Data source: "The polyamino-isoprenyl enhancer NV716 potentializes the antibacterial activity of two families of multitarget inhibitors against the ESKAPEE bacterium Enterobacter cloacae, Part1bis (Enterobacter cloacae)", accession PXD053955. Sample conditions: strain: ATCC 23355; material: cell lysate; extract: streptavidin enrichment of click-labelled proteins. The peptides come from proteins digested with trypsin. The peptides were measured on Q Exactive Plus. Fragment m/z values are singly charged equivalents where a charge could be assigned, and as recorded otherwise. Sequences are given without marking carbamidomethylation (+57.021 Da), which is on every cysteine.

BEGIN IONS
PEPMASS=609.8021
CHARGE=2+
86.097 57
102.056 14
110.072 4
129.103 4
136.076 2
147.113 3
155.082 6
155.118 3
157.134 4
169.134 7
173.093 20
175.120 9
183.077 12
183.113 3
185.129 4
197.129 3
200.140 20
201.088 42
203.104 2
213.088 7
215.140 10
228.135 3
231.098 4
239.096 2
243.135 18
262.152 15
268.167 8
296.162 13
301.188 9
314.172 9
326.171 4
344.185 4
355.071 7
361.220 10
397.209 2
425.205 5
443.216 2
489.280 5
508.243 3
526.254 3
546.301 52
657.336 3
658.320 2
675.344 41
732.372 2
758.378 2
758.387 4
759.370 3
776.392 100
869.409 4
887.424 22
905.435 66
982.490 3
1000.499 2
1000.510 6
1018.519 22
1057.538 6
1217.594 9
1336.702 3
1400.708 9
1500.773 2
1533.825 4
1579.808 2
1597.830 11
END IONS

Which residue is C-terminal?
Arginine [R].

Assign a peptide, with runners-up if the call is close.
EALETEGQVSR
Chance of being right: 0.99

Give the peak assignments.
{"y1": 175.120, "y2": 262.152, "y3": 361.220, "y4": 489.280, "y5": 546.301, "y6": 675.344, "y7": 776.392, "y8": 905.435, "y9": 1018.519, "b2": 201.088, "b3": 314.172, "b4": 443.216, "y6-H2O": 657.336, "y6-NH3": 658.320, "y7-H2O": 758.378, "y7-NH3": 759.370, "y8-H2O": 887.424, "y9-H2O": 1000.510, "b2-H2O": 183.077, "b3-H2O": 296.162, "b4-H2O": 425.205, "b5-H2O": 526.254, "a1": 102.056, "a2": 173.093, "AL-CO internal": 157.134, "AL internal": 185.129, "QV-CO internal": 200.140, "ET-CO internal": 203.104, "ET-H2O internal": 213.088, "LE-CO internal": 215.140, "QV internal": 228.135, "ET internal": 231.098, "LE internal": 243.135, "LET-H2O internal": 326.171, "LET internal": 344.185, "imm L/I": 86.097}

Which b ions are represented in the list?
b2, b3 and b4.

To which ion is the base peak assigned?
The signal at m/z 776.392 is annotated y7: the last 7 residues (TEGQVSR), charge 1+.

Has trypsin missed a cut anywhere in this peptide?
No.